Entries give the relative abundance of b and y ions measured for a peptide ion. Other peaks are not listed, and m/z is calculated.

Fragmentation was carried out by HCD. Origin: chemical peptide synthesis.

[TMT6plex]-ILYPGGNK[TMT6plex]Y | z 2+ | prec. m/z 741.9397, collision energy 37
343.254;60[b1+] 432.742;3[y6++] 456.338;71[b2+] 539.339;8[y2+] 619.402;39[b3+] 651.403;2[b8++]
653.382;5[y3+] 710.403;9[y4+] 767.425;12[y5+] 773.476;1[b5+] 830.497;1[b6+] 864.478;100[y6+]
944.540;2[b7+] 1027.541;20[y7+] 1140.625;14[y8+]

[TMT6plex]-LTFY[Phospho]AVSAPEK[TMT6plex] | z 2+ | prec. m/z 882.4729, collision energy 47
343.254;100[b1+] 376.276;65[y1+] 444.302;80[b2+] 505.318;15[y2+] 591.370;49[b3+] 602.371;79[y3+]
673.408;22[y4+] 760.440;15[y5+] 834.400;28[b4+] 905.437;14[b5+] 1004.506;4[b6+]

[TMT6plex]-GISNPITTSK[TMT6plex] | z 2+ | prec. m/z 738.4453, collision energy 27
287.192;16[b1+] 376.276;26[y1+] 400.276;50[b2+] 463.308;27[y2+] 487.308;29[b3+] 564.355;27[y3+]
601.351;100[b4+] 665.403;43[y4+] 698.403;6[b5+] 778.487;5[y5+] 811.488;25[b6+] 875.540;86[y6+]
912.535;17[b7+] 989.583;15[y7+] 1013.583;8[b8+] 1076.615;31[y8+] 1189.699;7[y9+]

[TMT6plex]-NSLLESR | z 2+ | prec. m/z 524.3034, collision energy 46
175.119;74[y1+] 262.151;100[y2+] 344.213;28[b1+] 391.194;5[y3+] 431.245;83[b2+] 504.278;8[y4+]
544.329;77[b3+] 617.362;5[y5+] 657.413;29[b4+] 704.394;9[y6+] 786.456;10[b5+]

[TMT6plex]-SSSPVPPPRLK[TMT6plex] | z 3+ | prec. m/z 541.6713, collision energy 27
317.202;6[b1+] 371.760;6[y4++] 376.276;16[y1+] 404.234;6[b2+] 420.287;7[y5++] 468.813;100[y6++]
489.360;16[y2+] 491.266;27[b3+] 566.874;23[y8++] 567.827;22[b9++] 610.390;20[y9++] 624.369;14[b10++]
653.906;25[y10++] 687.387;96[b5+] 839.566;9[y5+] 936.619;18[y6+]

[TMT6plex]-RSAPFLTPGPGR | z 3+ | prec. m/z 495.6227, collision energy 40
165.100;2[y3++] 175.119;20[y1+] 193.639;9[b1++] 232.140;2[y2+] 237.155;12[b2++] 242.137;24[y5++]
272.674;11[b3++] 292.661;1[y6++] 321.200;34[b4++] 329.193;17[y3+] 386.215;38[y4+] 386.271;5[b1+]
394.734;47[b5++] 451.276;21[b6++] 473.303;3[b2+] 483.267;100[y5+] 501.800;9[b7++] 544.340;6[b3+]
578.837;6[b9++] 584.315;18[y6+] 641.393;4[b4+] 655.875;1[b11++] 697.399;10[y7+] 788.462;28[b5+]
844.468;4[y8+] 901.546;6[b6+] 941.520;5[y9+] 1002.593;2[b7+] 1012.557;1[y10+] 1099.589;1[y11+]

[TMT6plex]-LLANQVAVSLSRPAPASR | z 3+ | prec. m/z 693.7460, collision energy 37
175.119;69[y1+] 262.151;8[y2+] 333.188;3[y3+] 343.254;95[b1+] 377.720;3[y7++] 421.236;2[y8++]
430.241;26[y4+] 456.338;100[b2+] 477.778;2[y9++] 501.278;7[y5+] 521.294;3[y10++] 527.375;76[b3+]
570.828;3[y11++] 598.331;71[y6+] 606.346;5[y12++] 641.418;62[b4+] 655.881;2[y13++]

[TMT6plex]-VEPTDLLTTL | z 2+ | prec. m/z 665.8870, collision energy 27
132.102;4[y1+] 233.150;67[y2+] 329.239;2[b1+] 334.197;24[y3+] 447.281;3[y4+] 458.281;10[b2+]
656.382;8[b4+] 771.409;76[b5+] 884.493;100[b6+] 997.577;84[b7+] 1098.624;36[b8+]

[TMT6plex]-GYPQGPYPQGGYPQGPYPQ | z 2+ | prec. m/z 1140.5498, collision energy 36
147.076;16[y1+] 244.129;100[y2+] 287.192;3[b1+] 407.193;3[y3+] 561.267;7[y5+] 675.366;21[b4+]
732.388;17[b5+] 786.378;11[y7+] 829.441;4[b6+] 992.504;30[b7+] 1331.658;8[b11+] 1494.721;9[b12+]

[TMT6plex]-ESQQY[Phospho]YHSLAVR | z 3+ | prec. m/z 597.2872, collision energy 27
175.119;44[y1+] 274.187;8[y2+] 341.703;38[y6++] 345.224;20[y3+] 359.213;6[b1+] 423.235;17[y7++]
446.245;7[b2+] 458.309;26[y4+] 544.750;13[y8++] 545.341;100[y5+] 574.303;26[b3+] 608.779;12[y9++]
623.261;86[b7++] 666.777;33[b8++] 682.399;70[y6+] 702.362;40[b4+] 716.324;15[y11++] 723.319;13[b9++]
758.837;46[b10++] 808.371;30[b11++] 845.463;29[y7+] 945.392;31[b5+] 1088.492;9[y8+] 1108.455;25[b6+]

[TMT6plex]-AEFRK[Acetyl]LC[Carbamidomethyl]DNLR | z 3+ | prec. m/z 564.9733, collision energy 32
175.119;39[y1+] 288.203;5[y2+] 301.207;6[b1+] 339.155;3[y5++] 367.213;17[b4++] 395.697;1[y6++]
402.246;70[y3+] 430.250;50[b2+] 452.266;7[b5++] 480.750;5[y7++] 508.808;16[b6++] 517.273;11[y4+]
558.801;3[y8++] 577.318;8[b3+] 588.823;11[b7++] 632.335;87[y9++] 646.337;100[b8++] 677.304;34[y5+]
696.856;5[y10++] 703.358;62[b9++] 733.419;21[b4+] 759.900;23[b10++] 790.388;18[y6+] 960.493;10[y7+]